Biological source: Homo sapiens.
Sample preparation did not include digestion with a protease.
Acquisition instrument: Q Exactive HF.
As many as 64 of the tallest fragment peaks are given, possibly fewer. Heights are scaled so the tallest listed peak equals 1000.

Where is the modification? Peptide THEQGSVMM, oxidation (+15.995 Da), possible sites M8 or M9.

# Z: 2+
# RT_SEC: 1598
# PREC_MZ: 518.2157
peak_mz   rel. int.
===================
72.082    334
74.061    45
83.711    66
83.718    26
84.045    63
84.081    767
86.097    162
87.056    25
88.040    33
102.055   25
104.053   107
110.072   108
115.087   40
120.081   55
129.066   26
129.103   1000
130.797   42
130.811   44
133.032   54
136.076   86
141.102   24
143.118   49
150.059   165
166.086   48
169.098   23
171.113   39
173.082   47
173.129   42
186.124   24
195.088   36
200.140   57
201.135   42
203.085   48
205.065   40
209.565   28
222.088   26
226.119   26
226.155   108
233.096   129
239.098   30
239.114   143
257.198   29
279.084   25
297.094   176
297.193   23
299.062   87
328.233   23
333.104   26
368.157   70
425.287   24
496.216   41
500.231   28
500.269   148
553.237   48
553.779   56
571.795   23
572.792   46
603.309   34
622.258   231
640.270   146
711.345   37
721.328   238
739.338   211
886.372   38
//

Localized to M8: THEQGSVM[Oxidation]M. When tested against y1 at 150.059 and b8 at 886.372, the placement at M8 holds and the placement at M9 does not.

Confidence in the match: 99%
Annotation:
72.08  immonium V
721.33  b7-18
622.26  b6-18
739.34  b7
297.09  y2
150.06  y1
640.27  b6
239.11  b2
233.10  y2-64
110.07  immonium H
104.05  immonium M
368.16  b3
84.05  immonium E-18
553.24  b5
74.06  a1
496.22  b4
886.37  b8
711.35  a7
279.08  y2-18
102.06  immonium E